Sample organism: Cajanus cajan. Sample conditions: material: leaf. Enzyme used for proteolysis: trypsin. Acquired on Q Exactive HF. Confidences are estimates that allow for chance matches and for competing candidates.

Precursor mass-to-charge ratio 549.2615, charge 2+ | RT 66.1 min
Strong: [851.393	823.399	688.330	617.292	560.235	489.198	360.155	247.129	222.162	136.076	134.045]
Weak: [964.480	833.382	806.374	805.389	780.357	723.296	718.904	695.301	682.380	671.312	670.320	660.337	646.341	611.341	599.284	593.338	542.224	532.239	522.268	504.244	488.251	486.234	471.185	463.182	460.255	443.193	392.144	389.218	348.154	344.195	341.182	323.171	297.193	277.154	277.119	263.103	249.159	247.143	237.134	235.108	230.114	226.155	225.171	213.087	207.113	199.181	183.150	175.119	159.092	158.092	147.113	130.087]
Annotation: y(1)+ = 134.045, imm Y = 136.076, AY-CO internal = 207.113, PD internal = 213.087, b(2)+ = 226.155, AY internal = 235.108, y(2)+ = 247.129, YI-CO internal = 249.159, DF internal = 263.103, FE internal = 277.119, YI internal = 277.154, b(3)-H2O+ = 323.171, b(3)+ = 341.182, FEA internal = 348.154, PDF internal = 360.155, DFE internal = 392.144, a(4)+ = 460.255, DFEA internal = 463.182, b(4)+ = 488.251, PDFE internal = 489.198, PDFEA internal = 560.235, b(5)-H2O+ = 599.284, b(5)+ = 617.292, a(6)+ = 660.337, b(6)-H2O+ = 670.320, b(6)+ = 688.330, PDFEAY internal = 723.296, a(7)+ = 823.399, b(7)-H2O+ = 833.382, b(7)+ = 851.393, b(8)+ = 964.480
Leading candidate: KPDFEAYID - confident, 99%
PTMs: none
Elemental formula: C51H72N10O17
Matched intensity: 80%
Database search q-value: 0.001
Protein's organism: Cajanus cajan
Peptide ends: one end was not made by the enzyme